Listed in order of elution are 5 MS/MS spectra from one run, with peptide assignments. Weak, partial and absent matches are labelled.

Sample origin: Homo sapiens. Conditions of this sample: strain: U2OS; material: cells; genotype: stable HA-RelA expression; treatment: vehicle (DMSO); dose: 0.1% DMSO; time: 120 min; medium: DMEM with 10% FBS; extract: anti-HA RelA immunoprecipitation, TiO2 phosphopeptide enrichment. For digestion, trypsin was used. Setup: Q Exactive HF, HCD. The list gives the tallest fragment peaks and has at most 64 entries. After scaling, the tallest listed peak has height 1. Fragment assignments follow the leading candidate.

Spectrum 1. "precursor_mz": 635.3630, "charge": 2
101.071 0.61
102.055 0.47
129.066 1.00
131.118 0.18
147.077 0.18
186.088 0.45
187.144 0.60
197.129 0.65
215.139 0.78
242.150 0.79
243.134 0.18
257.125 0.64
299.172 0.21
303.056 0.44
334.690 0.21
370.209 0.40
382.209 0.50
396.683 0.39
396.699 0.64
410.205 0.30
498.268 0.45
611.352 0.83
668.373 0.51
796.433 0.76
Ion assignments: none made
Proposed peptide: unidentified

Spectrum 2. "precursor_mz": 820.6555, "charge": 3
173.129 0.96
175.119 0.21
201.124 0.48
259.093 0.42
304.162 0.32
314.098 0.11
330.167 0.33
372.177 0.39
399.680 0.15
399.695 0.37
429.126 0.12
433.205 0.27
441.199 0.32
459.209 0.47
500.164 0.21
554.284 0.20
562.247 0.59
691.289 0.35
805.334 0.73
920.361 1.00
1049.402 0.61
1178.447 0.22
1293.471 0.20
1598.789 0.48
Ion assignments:
  175.12 y1
  304.16 y2
  433.21 y3
  562.25 y4
  691.29 y5
  805.33 y6
  920.36 y7
  1049.40 y8
  1178.45 y9
  1293.47 y10
  201.12 b2
  330.17 b3
  459.21 b4
  441.20 b4-H2O
  554.28 b5-H2O
  173.13 a2
  259.09 int. EE
  372.18 int. IEE
Proposed peptide: SIEEILADS[Phospho]EDEEDNEEEER (prob. 0.99)
From protein: RRP12-like protein (RRP12, Q5JTH9) | Termini: one end was not made by the enzyme

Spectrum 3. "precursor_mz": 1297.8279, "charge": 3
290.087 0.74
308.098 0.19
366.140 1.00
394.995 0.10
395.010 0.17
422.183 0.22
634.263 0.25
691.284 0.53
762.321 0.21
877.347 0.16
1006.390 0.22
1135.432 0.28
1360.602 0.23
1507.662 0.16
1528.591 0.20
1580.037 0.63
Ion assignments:
  422.18 y3
  634.26 y5
  691.28 y6
  762.32 y7
  877.35 y8
  1006.39 y9
  1135.43 y10
  1528.59 y13
Proposed peptide: IEPPTS[Phospho]YVSDGC[Carbamidomethyl]ADGEESDC[Carbamidomethyl]LTEYEEDAGPDC[Carbamidomethyl]SR with an M+1 precursor (prob. 0.15); else IEPPTSYVS[Phospho]DGC[Carbamidomethyl]ADGEESDC[Carbamidomethyl]LTEYEEDAGPDC[Carbamidomethyl]SR with an M+1 precursor (prob. 0.15); else IEPPTSYVSDGC[Carbamidomethyl]ADGEES[Phospho]DC[Carbamidomethyl]LTEYEEDAGPDC[Carbamidomethyl]SR with an M+1 precursor (prob. 0.10); else IEPPT[Phospho]SYVSDGC[Carbamidomethyl]ADGEESDC[Carbamidomethyl]LTEYEEDAGPDC[Carbamidomethyl]SR with an M+1 precursor (prob. 0.05); else another sequence or form (prob. 0.55)

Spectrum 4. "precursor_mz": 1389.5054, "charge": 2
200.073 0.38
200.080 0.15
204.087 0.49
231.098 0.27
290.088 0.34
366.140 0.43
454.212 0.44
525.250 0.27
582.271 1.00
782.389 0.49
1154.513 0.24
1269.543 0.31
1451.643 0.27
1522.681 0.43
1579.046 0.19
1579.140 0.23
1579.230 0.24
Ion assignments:
  454.21 y3
  525.25 y4
  582.27 y5
  782.39 y7
  1154.51 y10
  1269.54 y11
  231.10 b2
  1451.64 y13-H3PO4
  1522.68 y14-H3PO4
Proposed peptide: TES[Phospho]EEEEENAS[Phospho]LDEQDSLGAC[Carbamidomethyl]FK with an M+1 precursor (prob. 0.45); else TES[Phospho]EEEEEN[Deamidated]AS[Phospho]LDEQDSLGAC[Carbamidomethyl]FK (prob. 0.45)
From protein: Histone lysine demethylase PHF8 (PHF8, Q9UPP1)

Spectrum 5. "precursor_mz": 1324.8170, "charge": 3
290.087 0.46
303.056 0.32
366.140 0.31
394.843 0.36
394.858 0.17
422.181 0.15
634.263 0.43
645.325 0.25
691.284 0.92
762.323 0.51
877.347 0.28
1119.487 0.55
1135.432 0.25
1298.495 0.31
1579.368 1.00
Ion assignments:
  422.18 y3
  634.26 y5
  691.28 y6
  762.32 y7
  877.35 y8
  1135.43 y10
  1298.50 y11
Proposed peptide: IEPPTS[Phospho]YVSDGC[Carbamidomethyl]ADGEESDC[Carbamidomethyl]LT[Phospho]EYEEDAGPDC[Carbamidomethyl]SR with an M+2 precursor (prob. 0.10); else IEPPTSYVS[Phospho]DGC[Carbamidomethyl]ADGEESDC[Carbamidomethyl]LT[Phospho]EYEEDAGPDC[Carbamidomethyl]SR with an M+2 precursor (prob. 0.05); else IEPPTSYVSDGC[Carbamidomethyl]ADGEES[Phospho]DC[Carbamidomethyl]LT[Phospho]EYEEDAGPDC[Carbamidomethyl]SR with an M+2 precursor (prob. 0.05); else IEPPTS[Phospho]YVSDGC[Carbamidomethyl]ADGEES[Phospho]DC[Carbamidomethyl]LTEYEEDAGPDC[Carbamidomethyl]SR with an M+2 precursor (prob. 0.05); else another sequence or form (prob. 0.75)